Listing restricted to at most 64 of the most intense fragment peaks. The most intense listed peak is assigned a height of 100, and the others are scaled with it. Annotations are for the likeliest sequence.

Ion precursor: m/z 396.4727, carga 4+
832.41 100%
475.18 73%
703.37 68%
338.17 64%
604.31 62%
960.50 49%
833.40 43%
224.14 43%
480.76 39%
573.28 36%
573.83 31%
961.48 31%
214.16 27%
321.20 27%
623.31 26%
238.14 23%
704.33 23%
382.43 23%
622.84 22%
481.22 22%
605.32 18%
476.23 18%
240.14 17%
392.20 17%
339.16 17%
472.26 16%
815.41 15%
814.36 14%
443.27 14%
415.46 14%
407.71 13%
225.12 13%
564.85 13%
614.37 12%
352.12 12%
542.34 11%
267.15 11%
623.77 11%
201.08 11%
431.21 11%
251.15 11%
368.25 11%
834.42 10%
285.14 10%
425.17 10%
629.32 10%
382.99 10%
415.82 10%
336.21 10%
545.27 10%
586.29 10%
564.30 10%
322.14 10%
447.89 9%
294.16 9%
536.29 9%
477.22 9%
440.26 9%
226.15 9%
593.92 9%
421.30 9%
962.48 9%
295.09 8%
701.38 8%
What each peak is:
y2 338.17
y3 475.18
y3^2 238.14
y4 604.31
y5 703.37
y6 832.41
y7 960.50
y7^2 480.76
y8^2 545.27
y9^2 573.28
y10^2 622.84
y4-H2O 586.29
y6-NH3 815.41
b2-H2O 224.14
a2 214.16
parent-H2O^4 392.20
y3 iso1 476.23
y4 iso1 605.32
y5 iso1 704.33
y6 iso1 833.40
y7 iso1 961.48
Candidates:
1) QLPVGKKEVEHYR: 99%
PTMs: none; Calculated mass: 1581.8627 Da; Matched intensity: 59%; Protein match: pre-rRNA 2'-O-ribose RNA methyltransferase FTSJ3 (FTSJ3, Q8IY81); Species: Homo sapiens; Residues whose order the peaks leave open: Q1-P3, Y12-R13

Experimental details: Sample origin: Homo sapiens. Conditions of this sample: strain: HEK293A; material: cells; genotype: co-transfected NTD-RRP1B and CTD-PP1g split TurboID; treatment: biotin labeling; time: 4 h biotin labeling; extract: streptavidin affinity purification, on-bead digestion. Enzyme: trypsin. Tandem mass spectra were obtained on LTQ Orbitrap by means of HCD fragmentation. MS2 resolution: low (0.5 m/z tolerance).